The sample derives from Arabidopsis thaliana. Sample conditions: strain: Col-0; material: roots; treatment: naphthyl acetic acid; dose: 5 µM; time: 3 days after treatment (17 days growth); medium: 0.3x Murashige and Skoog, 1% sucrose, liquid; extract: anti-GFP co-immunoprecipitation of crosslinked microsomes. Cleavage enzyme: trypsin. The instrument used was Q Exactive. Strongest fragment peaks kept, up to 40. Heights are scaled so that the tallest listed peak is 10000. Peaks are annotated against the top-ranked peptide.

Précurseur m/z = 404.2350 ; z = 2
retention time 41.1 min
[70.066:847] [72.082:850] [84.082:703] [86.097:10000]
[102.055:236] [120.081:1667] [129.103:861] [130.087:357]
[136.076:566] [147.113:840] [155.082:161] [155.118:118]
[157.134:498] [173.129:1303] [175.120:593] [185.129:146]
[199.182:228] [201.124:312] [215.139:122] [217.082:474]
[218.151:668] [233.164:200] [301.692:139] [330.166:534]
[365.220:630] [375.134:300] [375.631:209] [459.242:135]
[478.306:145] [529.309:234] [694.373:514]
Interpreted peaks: imm K-NH3 84.082, imm L/I 86.097, imm E 102.055, imm F 120.081, y(1)-H2O 129.103, y(1)-NH3 130.087, y(1) 147.113, a(2) 173.129, b(2) 201.124, int(SE) 217.082, y(2) 218.151, b(3) 330.166, y(3) 365.220, y(4) 478.306, y(6) 694.373
Rank 1: LSEIFAK
Match confidence: 0.99
Also possible: -
Modified residues: none
Chemical formula: C38H62N8O11
Calculated monoisotopic mass: 806.4538 Da
Error: +2.0 ppm
Explained intensity: 78%